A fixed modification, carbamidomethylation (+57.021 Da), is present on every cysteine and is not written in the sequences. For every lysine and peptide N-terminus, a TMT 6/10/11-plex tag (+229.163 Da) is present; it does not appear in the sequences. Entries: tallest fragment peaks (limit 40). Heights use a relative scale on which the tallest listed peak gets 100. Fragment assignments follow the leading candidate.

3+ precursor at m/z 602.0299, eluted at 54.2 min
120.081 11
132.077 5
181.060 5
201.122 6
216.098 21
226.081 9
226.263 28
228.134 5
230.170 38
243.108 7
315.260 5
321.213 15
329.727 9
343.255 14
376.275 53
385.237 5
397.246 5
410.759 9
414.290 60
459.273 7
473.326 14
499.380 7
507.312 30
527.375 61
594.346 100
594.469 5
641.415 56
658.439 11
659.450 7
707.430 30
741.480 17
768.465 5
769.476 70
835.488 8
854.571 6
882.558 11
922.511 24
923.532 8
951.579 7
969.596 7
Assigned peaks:
y1 376.275
y2 507.312
y3 594.346
y4 707.430
y5 835.488
y6 922.511
b1 343.255
b2 414.290
b3 527.375
b4 641.415
b5 769.476
b6 882.558
b7 969.596
b7-H2O 951.579
a1 315.260
a3 499.380
a5 741.480
internal IS 201.122
internal SQ 216.098
internal LN 228.134
internal NQ 243.108
cleaved tag 230.170
Best candidate: LALNQISQISMK (high)
Mods: only the fixed ones
Elemental formula: C74[13C]8H144N18[15N]2O22S
Calculated mass: 1803.0694 Da
Bond coverage: 11 of 11

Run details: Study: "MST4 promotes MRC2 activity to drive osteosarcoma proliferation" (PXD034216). The sample derives from Homo sapiens. The digesting enzyme was trypsin. MS instrument: Orbitrap Fusion | fragmentation: HCD.